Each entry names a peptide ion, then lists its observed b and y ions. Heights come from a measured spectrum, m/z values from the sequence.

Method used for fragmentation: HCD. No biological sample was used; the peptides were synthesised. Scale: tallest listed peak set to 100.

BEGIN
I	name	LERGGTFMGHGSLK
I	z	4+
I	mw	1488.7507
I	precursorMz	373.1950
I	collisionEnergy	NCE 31
#,Ion m/z,Rel. Int.,assignment
1,147.113,64,y1
2,200.121,1,b3^2
3,243.134,3,b2
4,260.197,13,y2
5,271.158,39,y5^2
6,299.669,25,y6^2
7,307.666,2,b6^2
8,347.229,10,y3
9,365.189,27,y7^2
10,404.250,66,y4
11,416.549,7,y12^3
12,438.723,7,y8^2
13,456.257,1,b4
14,459.563,42,y13^3
15,475.232,2,b9^2
16,513.278,18,b5
17,541.309,28,y5
18,543.761,3,b10^2
19,572.272,4,b11^2
20,598.331,100,y6
21,614.326,17,b6
22,615.788,11,b12^2
23,729.371,35,y7
24,761.394,9,b7
25,876.440,3,y8
26,949.456,3,b9
END

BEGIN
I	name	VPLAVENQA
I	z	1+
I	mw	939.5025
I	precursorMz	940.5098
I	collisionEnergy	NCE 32
#,Ion m/z,Rel. Int.,assignment
1,197.128,14,b2
2,218.114,5,y2
3,310.213,16,b3
4,332.156,6,y3
5,381.250,100,b4
6,461.199,2,y4
7,480.318,26,b5
8,560.267,2,y5
9,609.361,19,b6
10,631.305,1,y6
11,723.404,11,b7
12,841.441,6,y8
13,851.462,6,b8
END

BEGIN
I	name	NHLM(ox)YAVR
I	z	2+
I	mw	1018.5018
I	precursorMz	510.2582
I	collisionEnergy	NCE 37
#,Ion m/z,Rel. Int.,assignment
1,175.119,32,y1
2,252.109,100,b2
3,274.187,4,y2
4,345.224,10,y3
5,365.193,17,b3
6,453.237,15,y7^2
7,508.288,27,y4
8,512.229,3,b4
9,655.323,19,y5
10,675.292,2,b5
11,746.329,2,b6
12,768.407,22,y6
END

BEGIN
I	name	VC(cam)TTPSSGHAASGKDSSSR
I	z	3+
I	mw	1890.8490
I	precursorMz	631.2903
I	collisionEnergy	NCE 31
#,Ion m/z,Rel. Int.,assignment
1,175.119,1,y1
2,260.106,21,b2
3,361.154,3,b3
4,436.215,8,y4
5,462.202,1,b4
6,483.236,1,y10^2
7,551.242,2,y5
8,551.765,3,y11^2
9,580.276,3,y12^2
10,623.792,6,y13^2
11,667.308,6,y14^2
12,715.835,100,y15^2
13,736.358,3,y7
14,766.358,24,y16^2
15,816.882,45,y17^2
16,823.390,7,y8
17,894.428,8,y9
18,896.898,8,y18^2
19,965.465,8,y10
20,1102.524,2,y11
21,1159.545,2,y12
22,1430.662,2,y15
END

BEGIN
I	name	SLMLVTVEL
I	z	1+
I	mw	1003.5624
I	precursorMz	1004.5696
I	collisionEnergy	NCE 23
#,Ion m/z,Rel. Int.,assignment
1,332.164,27,b3
2,445.248,51,b4
3,544.316,100,b5
4,645.364,65,b6
5,744.432,84,b7
6,873.475,57,b8
END